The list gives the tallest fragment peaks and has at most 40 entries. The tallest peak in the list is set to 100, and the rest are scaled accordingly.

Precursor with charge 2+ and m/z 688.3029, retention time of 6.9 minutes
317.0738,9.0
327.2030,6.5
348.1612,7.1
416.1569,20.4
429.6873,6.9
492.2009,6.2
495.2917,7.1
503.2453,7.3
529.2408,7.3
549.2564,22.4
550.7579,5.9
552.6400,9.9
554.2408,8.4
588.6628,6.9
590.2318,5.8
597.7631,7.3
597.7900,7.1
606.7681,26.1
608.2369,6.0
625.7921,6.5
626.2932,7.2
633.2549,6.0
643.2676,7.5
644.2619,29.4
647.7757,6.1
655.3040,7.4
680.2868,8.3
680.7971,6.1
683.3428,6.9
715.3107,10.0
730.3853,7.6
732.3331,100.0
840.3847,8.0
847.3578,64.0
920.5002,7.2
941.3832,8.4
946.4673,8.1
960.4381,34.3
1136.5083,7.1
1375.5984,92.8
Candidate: YDHLDPAEMER (confidence 0.99)
PTMs: none
Elemental formula: C58H86N16O21S
Explained intensity: 68%
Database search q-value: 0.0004
Residues whose order the peaks leave open: P6-E8, M9-R11
Fragment annotation:
317.0738,9.0 [?]
327.2030,6.5 [?]
348.1612,7.1 [?]
416.1569,20.4 [b3]
429.6873,6.9 [?]
492.2009,6.2 [?]
495.2917,7.1 [?]
503.2453,7.3 [?]
529.2408,7.3 [b4]
549.2564,22.4 [y9^2]
550.7579,5.9 [?]
552.6400,9.9 [?]
554.2408,8.4 [?]
588.6628,6.9 [?]
590.2318,5.8 [?]
597.7631,7.3 [y10-H2O^2]
597.7900,7.1 [?]
606.7681,26.1 [y10^2]
608.2369,6.0 [?]
625.7921,6.5 [?]
626.2932,7.2 [?]
633.2549,6.0 [?]
643.2676,7.5 [?]
644.2619,29.4 [b5]
647.7757,6.1 [?]
655.3040,7.4 [?]
680.2868,8.3 [?]
680.7971,6.1 [?]
683.3428,6.9 [?]
715.3107,10.0 [y6-NH3]
730.3853,7.6 [?]
732.3331,100.0 [y6]
840.3847,8.0 [?]
847.3578,64.0 [y7]
920.5002,7.2 [?]
941.3832,8.4 [b8]
946.4673,8.1 [?]
960.4381,34.3 [y8]
1136.5083,7.1 [?]
1375.5984,92.8 [p]

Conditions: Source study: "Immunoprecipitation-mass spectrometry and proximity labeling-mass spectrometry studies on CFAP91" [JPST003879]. Derived from Mus musculus. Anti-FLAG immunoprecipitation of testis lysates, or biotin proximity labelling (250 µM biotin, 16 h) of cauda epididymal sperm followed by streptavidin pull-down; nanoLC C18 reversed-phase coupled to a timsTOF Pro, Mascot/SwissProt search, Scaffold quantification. Sample conditions: method: nanoLC-MS/MS, timsTOF Pro. Digestion of the proteins employed trypsin.